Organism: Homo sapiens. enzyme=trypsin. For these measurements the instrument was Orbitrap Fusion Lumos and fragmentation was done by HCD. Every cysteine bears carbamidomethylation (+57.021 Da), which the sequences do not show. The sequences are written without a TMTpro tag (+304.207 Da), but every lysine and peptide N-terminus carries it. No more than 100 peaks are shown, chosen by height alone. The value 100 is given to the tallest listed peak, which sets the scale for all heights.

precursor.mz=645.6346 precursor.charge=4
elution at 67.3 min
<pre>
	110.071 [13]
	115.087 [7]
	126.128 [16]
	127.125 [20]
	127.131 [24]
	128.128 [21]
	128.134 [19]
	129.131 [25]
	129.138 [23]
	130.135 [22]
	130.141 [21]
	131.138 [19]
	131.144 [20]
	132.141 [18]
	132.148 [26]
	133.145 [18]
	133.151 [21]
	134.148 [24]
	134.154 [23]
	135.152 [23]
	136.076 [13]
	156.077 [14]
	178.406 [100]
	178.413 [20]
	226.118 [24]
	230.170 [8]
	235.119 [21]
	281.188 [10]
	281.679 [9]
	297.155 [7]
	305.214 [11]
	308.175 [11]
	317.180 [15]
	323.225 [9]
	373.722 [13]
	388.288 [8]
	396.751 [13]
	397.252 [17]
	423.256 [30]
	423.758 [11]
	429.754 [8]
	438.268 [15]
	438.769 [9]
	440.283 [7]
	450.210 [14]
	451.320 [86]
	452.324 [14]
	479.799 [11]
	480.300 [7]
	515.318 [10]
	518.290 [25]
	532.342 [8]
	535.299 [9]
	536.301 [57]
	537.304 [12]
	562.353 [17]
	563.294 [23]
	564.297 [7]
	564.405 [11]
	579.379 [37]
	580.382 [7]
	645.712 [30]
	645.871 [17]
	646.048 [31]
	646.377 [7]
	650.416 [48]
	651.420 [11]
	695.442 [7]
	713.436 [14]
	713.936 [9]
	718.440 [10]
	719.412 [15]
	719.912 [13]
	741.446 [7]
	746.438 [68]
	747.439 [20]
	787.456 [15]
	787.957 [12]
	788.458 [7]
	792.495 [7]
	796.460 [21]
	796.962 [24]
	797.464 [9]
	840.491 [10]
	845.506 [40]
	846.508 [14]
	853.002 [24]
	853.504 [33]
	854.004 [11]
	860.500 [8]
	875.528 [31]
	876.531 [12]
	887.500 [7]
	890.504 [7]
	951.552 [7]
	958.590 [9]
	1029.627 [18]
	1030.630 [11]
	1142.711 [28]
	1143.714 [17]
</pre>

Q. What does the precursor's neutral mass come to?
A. 2578.509 Da, obtained as 4 × (m/z − 1.00728).

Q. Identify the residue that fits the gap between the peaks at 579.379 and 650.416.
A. The residue matching the gap of 71.037 is alanine (A), residue mass 71.037.

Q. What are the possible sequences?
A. SGSPIVLALPHSQLPQAQK (99%)

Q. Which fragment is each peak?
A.
ion	m/z
y1	451.320
y2	579.379
y3	650.416
y5	875.528
y5^2	438.268
y10^2	719.412
b3	536.301
b5	746.438
b6	845.506
b7	958.590
b8	1029.627
b9	1142.711
b13^2	796.460
b14^2	853.002
y2-NH3	562.353
y2-NH3^2	281.679
y5-NH3^2	429.754
b3-H2O	518.290
b13-H2O^2	787.456
a5	718.440
internal-PQ	226.118
internal-PH	235.119
internal-PQA	297.155
internal-PHSQ	450.210
internal-PHSQL	563.294
H immonium	110.071
cleaved tag	305.214
reporter	126.128
reporter	127.125
reporter	127.131
reporter	128.128
reporter	128.134
reporter	129.131
reporter	129.138
reporter	130.135
reporter	130.141
reporter	131.138
reporter	131.144
reporter	132.141
reporter	132.148
reporter	133.145
reporter	133.151
reporter	134.148
reporter	134.154
reporter	135.152
y5^2 isotope	438.769
y1 isotope	452.324
b3 isotope	537.304
internal-PHSQL isotope	564.297
y2 isotope	580.382
y3 isotope	651.420
y10^2 isotope	719.912
b5 isotope	747.439
b13-H2O^2 isotope	787.957
b13-H2O^2 2nd isotope	788.458
b13^2 isotope	796.962
b13^2 2nd isotope	797.464
b6 isotope	846.508
b14^2 isotope	853.504
b14^2 2nd isotope	854.004
y5 isotope	876.531
b8 isotope	1030.630
b9 isotope	1143.714

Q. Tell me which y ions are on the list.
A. y1, y2, y3, y5 and y10.

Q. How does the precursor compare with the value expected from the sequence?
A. Calc. m/z 645.6346, error 0.0 ppm.